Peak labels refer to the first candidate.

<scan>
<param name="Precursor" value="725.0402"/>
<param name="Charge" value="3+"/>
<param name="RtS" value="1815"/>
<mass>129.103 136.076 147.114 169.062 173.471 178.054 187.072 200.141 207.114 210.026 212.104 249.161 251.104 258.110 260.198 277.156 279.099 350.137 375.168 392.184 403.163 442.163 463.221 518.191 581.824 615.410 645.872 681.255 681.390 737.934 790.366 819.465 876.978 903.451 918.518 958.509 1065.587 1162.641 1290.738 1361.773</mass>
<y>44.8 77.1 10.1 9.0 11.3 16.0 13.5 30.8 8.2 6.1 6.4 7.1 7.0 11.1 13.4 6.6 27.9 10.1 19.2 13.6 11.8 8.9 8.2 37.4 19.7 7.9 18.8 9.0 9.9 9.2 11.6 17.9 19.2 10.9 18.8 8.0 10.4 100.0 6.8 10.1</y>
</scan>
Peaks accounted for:
- 147.114: y(1)
- 260.198: y(2)
- 615.410: y(5)
- 918.518: y(8)
- 1065.587: y(9)
- 1162.641: y(10)
- 581.824: y(10)^2
- 1290.738: y(11)
- 645.872: y(11)^2
- 1361.773: y(12)
- 681.390: y(12)^2
- 737.934: y(13)^2
- 819.465: y(14)^2
- 876.978: y(15)^2
- 958.509: y(16)^2
- 187.072: b(2)
- 258.110: b(3)
- 129.103: y(1)-H2O
- 169.062: b(2)-H2O
- 403.163: b(4)-H2O
- 518.191: b(5)-H2O
- 681.255: b(6)-H2O
- 200.141: int AK
- 249.161: int YI-CO
- 251.104: int YD-CO
- 277.156: int YI
- 279.099: int YD
- 350.137: int AYD
- 392.184: int DYI
- 442.163: int YDY
- 463.221: int DYIA
- 136.076: Y immonium
Best match: EGAYDYIAKPFSTDELIIK, 0.99
Modified residues: none; Mass error: -0.1 ppm; Cleavages seen: 13 of 18; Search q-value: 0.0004; Source protein: Acetoacetate metabolism regulatory protein AtoC (atoC, Q1PXP1); Protein positions: 95-113; Order not fixed by the main ion series: E1-G2, S12-D14, E15-I17

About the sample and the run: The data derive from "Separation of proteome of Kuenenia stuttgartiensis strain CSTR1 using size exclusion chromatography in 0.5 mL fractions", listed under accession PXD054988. The analysed material came from Candidatus Kuenenia stuttgartensis. The sample: run type: fraction series; strain: CSTR1; material: cell extract; extract: size exclusion fraction F4 (0.5 mL); fraction: F4. The proteins had been digested by trypsin. For these measurements the instrument was Orbitrap Fusion and fragmentation was done by HCD.